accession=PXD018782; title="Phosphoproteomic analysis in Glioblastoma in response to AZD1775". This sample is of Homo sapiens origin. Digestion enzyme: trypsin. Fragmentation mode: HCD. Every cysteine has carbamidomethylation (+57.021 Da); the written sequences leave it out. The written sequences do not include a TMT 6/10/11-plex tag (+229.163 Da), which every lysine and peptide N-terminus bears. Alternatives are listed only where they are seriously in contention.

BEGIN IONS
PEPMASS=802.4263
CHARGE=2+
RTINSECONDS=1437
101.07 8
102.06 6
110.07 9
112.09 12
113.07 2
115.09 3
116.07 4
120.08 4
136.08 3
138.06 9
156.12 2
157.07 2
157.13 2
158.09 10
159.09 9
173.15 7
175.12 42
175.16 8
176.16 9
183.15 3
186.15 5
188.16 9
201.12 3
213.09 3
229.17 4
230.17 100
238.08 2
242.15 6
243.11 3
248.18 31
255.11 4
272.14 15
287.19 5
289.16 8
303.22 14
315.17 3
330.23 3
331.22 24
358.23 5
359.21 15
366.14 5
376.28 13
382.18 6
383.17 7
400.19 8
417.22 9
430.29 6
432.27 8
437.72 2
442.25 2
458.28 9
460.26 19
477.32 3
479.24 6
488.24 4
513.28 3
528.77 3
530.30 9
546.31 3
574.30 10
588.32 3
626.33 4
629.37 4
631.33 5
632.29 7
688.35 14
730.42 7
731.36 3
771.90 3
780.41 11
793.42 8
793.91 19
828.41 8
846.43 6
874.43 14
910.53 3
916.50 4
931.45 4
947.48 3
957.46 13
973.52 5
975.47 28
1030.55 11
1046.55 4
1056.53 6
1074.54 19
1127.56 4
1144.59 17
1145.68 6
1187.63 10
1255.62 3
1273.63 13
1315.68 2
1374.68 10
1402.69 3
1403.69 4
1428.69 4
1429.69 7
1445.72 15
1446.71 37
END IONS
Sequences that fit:
* TQYEHSVIQNR: 0.50
* TQYEHSVQINR: 0.25
Precursor neutral mass: 1602.838 Da
Fragment ions (first sequence): y1 +R 175.12 | y2 +N 289.16 | y3 +Q 417.22 | y4 +I 530.30 | y5 +V 629.37 | y10 1273.63 | b1 +T 331.22 | b6 975.47 | b6(2+) 488.24 | b7 +V 1074.54 | b8 +I 1187.63 | b9 +Q 1315.68 | y1-NH3 158.09 | y2-NH3 272.14 | y3-NH3 400.19 | y4-NH3 513.28 | y9-H2O 1127.56 | y10-H2O 1255.62 | b2-NH3 442.25 | b6-H2O 957.46 | b6-H2O(2+) 479.24 | b7-H2O 1056.53 | b7-H2O(2+) 528.77 | a1 303.22 | a6 947.48 | a7 1046.55 | precursor-H2O(2+) 793.42 | precursor-NH3(2+) 793.91 | immonium Q 101.07 | immonium E 102.06 | immonium H 110.07 | immonium R-NH3 112.09 | immonium Y 136.08 | tag ion 230.17